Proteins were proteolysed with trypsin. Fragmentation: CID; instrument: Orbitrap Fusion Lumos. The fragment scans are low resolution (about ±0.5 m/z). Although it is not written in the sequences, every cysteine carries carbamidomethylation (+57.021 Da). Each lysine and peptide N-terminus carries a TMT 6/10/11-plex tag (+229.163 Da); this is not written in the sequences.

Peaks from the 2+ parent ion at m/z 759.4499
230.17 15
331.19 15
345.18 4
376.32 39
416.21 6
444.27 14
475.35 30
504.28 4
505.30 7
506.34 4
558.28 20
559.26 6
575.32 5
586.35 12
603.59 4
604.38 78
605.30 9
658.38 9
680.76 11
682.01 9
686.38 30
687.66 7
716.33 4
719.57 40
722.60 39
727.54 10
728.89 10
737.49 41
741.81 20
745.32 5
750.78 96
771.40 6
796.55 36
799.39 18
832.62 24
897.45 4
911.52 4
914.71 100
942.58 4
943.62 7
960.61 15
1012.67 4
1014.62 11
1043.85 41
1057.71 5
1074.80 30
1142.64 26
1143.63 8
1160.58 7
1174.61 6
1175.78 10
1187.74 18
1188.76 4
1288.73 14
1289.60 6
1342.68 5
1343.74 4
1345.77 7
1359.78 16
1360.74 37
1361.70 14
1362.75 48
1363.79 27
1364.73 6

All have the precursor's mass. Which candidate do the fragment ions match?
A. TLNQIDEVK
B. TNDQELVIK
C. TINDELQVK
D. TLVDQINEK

Answer A: TLNQIDEVK. Matched b and y ions by option: 16 for A, 5 for B, 12 for C and 8 for D.

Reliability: firm
Peak identities:
331.19  b1
376.32  y1
416.21  a2
444.27  b2
475.35  y2
558.28  b3
559.26  b3 13C
586.35  y3-18
604.38  y3
605.30  y3 13C
658.38  a4
686.38  b4
719.57  y4
750.78  prec-18^2
799.39  b5
832.62  y5
897.45  b6-17
914.71  b6
942.58  y6-18
943.62  y6-17
960.61  y6
1057.71  y7-17
1074.80  y7
1142.64  b8
1143.63  b8 13C
1187.74  y8
1188.76  y8 13C